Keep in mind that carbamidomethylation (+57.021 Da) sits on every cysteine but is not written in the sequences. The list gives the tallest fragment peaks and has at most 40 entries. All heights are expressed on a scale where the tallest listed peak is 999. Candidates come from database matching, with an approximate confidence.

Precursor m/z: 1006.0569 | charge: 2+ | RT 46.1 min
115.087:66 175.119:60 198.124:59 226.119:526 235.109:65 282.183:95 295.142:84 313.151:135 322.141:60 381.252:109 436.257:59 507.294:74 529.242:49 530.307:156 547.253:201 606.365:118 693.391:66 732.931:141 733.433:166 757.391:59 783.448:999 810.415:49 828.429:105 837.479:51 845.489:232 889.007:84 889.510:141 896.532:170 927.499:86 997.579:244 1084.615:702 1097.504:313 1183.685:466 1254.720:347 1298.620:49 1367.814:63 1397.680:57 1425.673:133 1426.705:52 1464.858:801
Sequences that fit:
1. YASPQPLAVSTLPGVGQVAR | firm
Modified residues: none; Elemental formula: C90H147N25O27; Calculated mass: 2010.0898 Da; Share of listed intensity explained: 89%; Bonds covered: 12 of 19; Protein match: Kelch-like protein 29 (KLHL29, Q96CT2); Position in protein: 227-246; Neutral mass: 2010.099 Da
Matched peaks: 175.12 y1 | 198.12 internal-PQ-CO | 226.12 internal-PQ | 235.11 b2 | 282.18 internal-PLA | 295.14 internal-SPQ-H2O | 313.15 internal-SPQ | 322.14 b3 | 381.25 internal-PLAV | 436.26 internal-PQPL | 507.29 internal-PQPLA | 529.24 b5-H2O | 530.31 y5 | 547.25 b5 | 606.37 internal-PQPLAV | 732.93 y15^2 | 733.43 y15^2 13C | 757.39 b7 | 783.45 y8 | 810.42 b8-H2O | 828.43 b8 | 845.49 y17^2 | 889.01 y18^2 | 889.51 y18^2 13C | 896.53 y9 | 927.50 b9 | 997.58 y10 | 1084.62 y11 | 1183.69 y12 | 1254.72 y13 | 1367.81 y14 | 1464.86 y15

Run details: The biological material was derived from Homo sapiens. For these spectra the fragmentation method was HCD.